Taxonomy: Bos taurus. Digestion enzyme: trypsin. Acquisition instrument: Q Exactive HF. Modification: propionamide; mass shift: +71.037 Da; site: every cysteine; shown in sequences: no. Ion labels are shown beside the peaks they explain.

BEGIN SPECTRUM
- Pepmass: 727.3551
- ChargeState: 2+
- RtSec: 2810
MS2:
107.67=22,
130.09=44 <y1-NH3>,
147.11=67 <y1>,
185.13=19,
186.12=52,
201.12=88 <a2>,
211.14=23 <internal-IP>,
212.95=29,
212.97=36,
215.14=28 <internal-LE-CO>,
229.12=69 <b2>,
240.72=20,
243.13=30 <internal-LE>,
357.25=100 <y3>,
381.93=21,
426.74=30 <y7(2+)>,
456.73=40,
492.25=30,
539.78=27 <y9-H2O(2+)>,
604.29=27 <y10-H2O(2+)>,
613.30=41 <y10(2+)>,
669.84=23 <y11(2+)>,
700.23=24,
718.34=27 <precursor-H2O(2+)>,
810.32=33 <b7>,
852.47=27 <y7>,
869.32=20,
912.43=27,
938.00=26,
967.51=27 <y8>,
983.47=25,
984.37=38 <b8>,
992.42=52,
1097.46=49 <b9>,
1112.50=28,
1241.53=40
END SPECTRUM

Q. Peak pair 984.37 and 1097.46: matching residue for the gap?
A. The match is leucine or isoleucine (L/I): gap 113.09, residue mass 113.08.

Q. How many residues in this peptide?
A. The peptide has 12 residues.

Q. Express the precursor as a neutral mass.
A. Applying (m/z − 1.00728) × 2 yields 1452.696 Da.

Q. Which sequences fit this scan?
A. {"DLEEDHACIPIK": "high"}

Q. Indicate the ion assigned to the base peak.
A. m/z 357.25, ion y3, the last 3 residues (PIK), charge 1+.